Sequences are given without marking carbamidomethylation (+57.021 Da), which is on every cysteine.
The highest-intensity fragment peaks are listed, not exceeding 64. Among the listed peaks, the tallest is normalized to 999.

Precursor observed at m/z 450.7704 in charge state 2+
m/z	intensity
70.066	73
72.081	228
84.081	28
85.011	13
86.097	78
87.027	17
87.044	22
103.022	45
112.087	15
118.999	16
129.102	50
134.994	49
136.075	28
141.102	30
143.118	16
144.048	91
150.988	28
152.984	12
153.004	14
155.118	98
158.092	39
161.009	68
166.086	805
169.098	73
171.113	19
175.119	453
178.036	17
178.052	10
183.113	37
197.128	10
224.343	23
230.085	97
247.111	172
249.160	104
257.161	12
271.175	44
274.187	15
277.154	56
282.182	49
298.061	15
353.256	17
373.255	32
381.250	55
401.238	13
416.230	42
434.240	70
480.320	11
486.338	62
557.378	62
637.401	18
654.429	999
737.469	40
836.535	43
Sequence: VM[Oxidation]PAIVVR (99%)
PTMs: oxidation on M2
Share of listed intensity explained: 57%
Protein match: Large ribosomal subunit protein uL14A (RPL23A, P0CX41)
Organism: Saccharomyces cerevisiae
Peak identities:
| m/z | ion |
|---|---|
| 175.119 | y1+ |
| 274.187 | y2+ |
| 373.255 | y3+ |
| 486.338 | y4+ |
| 557.378 | y5+ |
| 654.429 | y6+ |
| 401.238 | y7++ |
| 247.111 | b2+ |
| 158.092 | y1-NH3+ |
| 257.161 | y2-NH3+ |
| 637.401 | y6-NH3+ |
| 737.469 | y7-CH4SO+ |
| 183.113 | b2-CH4SO+ |
| 141.102 | PA-CO internal |
| 169.098 | PA internal |
| 282.182 | PAI internal |
| 381.250 | PAIV internal |
| 480.320 | PAIVV internal |
| 70.066 | imm(P) |
| 72.081 | imm(V) |
| 86.097 | imm(L/I) |
| 112.087 | imm(R-NH3) |

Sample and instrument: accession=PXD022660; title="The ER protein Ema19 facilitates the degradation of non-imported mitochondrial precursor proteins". The study covers Chlamydomonas reinhardtii and Saccharomyces cerevisiae. Sample conditions: material: cell lysate; medium: full medium with 2% glucose; extract: GFP-Trap co-immunoprecipitation, on-bead tryptic digest. Proteolysis: trypsin. Instrument of acquisition: Q Exactive HF. Processing: isotope clusters collapsed and converted to charge 1; other peaks left as measured.